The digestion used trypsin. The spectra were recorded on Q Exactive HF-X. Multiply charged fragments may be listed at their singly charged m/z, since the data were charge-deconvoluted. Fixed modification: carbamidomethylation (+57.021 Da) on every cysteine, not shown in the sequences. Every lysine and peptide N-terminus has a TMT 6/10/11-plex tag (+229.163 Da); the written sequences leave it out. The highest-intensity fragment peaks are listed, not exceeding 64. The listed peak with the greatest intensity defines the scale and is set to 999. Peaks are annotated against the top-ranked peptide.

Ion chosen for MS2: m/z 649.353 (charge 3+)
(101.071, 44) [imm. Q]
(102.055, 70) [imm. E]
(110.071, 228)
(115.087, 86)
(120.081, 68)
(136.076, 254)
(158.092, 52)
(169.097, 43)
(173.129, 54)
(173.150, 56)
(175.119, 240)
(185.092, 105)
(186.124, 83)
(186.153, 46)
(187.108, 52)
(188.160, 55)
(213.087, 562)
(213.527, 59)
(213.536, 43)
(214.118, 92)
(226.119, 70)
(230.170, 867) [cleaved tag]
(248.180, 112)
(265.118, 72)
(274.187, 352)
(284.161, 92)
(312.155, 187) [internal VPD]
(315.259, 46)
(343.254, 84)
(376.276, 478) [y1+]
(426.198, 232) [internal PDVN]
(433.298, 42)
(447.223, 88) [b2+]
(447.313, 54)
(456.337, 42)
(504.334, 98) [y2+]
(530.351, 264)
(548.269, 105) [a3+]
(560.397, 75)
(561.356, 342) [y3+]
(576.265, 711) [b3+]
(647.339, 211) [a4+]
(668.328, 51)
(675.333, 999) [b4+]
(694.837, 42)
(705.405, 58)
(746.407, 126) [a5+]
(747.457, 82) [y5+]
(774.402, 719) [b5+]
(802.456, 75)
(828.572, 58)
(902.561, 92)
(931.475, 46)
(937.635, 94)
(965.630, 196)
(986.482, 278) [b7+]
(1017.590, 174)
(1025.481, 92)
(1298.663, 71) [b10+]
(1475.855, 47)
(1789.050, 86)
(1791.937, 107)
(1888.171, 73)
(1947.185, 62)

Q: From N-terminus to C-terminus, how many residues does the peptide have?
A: Length: 14 residues.

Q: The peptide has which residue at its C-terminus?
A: K = lysine.

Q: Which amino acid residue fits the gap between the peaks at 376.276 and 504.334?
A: With a residue mass of 128.059, glutamine (Q) matches the gap of 128.058.

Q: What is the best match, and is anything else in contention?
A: GCEVVPDVNVSGQK [99%]

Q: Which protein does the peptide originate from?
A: Fermitin family homolog 3 (FERMT3, Q86UX7), residues 406 to 419.

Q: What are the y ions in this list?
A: y1, y2, y3 and y5.

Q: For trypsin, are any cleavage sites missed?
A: It has none.

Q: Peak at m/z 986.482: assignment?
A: The signal at m/z 986.482 is annotated b7+: the first 7 residues (GCEVVPD), charge 1+.